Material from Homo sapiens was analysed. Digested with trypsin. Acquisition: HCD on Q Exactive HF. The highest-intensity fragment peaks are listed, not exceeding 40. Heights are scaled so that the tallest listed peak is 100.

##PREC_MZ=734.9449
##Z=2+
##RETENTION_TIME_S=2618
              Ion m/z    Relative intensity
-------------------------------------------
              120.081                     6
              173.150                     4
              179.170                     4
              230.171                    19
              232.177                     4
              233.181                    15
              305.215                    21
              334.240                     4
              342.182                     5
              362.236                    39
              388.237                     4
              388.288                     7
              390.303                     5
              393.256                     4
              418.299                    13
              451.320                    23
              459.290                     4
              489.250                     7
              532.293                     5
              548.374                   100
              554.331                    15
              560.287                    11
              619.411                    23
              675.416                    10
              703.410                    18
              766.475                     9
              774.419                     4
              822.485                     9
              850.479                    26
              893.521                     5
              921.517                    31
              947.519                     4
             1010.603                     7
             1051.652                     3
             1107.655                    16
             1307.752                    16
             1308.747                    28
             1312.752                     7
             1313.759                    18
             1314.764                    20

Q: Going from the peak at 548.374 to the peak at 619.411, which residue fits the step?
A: The residue matching the gap of 71.037 is alanine (A), residue mass 71.037.

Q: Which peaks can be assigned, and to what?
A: imm(F) = 120.081; tag ion = 305.215; a1 = 334.240; internal-PPF = 342.182; b1 = 362.236; y1 = 451.320; b2 = 459.290; internal-PPFF = 489.250; y2 = 548.374; y7(2+) = 554.331; internal-PPFFA = 560.287; y3 = 619.411; a4 = 675.416; b4 = 703.410; y4 = 766.475; a5 = 822.485; b5 = 850.479; a6 = 893.521; b6 = 921.517; y6 = 1010.603; y7 = 1107.655

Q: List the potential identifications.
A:
- (+304.21)-GPPFFAPK(+304.21), probability 0.99

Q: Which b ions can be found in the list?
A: b1, b2, b4, b5 and b6.